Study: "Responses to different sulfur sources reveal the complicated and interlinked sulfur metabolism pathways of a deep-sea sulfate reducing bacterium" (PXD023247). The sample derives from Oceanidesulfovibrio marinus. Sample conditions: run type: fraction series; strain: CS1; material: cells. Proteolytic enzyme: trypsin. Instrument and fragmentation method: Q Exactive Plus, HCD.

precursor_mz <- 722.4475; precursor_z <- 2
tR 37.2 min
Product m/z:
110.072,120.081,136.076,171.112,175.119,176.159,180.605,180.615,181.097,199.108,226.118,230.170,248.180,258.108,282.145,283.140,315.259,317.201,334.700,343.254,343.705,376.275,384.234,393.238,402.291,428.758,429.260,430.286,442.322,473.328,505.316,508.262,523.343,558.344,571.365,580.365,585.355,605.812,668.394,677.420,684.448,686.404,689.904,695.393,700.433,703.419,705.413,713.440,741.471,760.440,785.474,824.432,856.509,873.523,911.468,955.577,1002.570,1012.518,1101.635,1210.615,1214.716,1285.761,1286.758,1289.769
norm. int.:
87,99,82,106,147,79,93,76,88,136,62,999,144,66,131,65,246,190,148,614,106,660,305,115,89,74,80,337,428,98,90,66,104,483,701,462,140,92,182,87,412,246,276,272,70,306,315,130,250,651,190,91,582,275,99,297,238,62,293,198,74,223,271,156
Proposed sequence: [TMT6plex]-LVEIGPTEK[TMT6plex]
Est. probability: 0.99
PTMs: a TMT 6/10/11-plex tag on the N-terminus and a TMT 6/10/11-plex tag on K9
Elemental formula: C60[13C]8H116N12[15N]2O19
Theoretical neutral mass: 1442.8750 Da
Matched intensity: 46%
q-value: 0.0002
Assignments: 376.275 (y1) | 505.316 (y2) | 703.419 (y4) | 760.440 (y5) | 873.523 (y6) | 1002.570 (y7) | 1101.635 (y8) | 343.254 (b1) | 442.322 (b2) | 571.365 (b3) | 684.448 (b4) | 741.471 (b5) | 315.259 (a1) | 713.440 (prec-H2O(2+)) | 171.112 (internal-IG) | 181.097 (internal-PT-H2O) | 199.108 (internal-PT) | 230.170 (tag ion)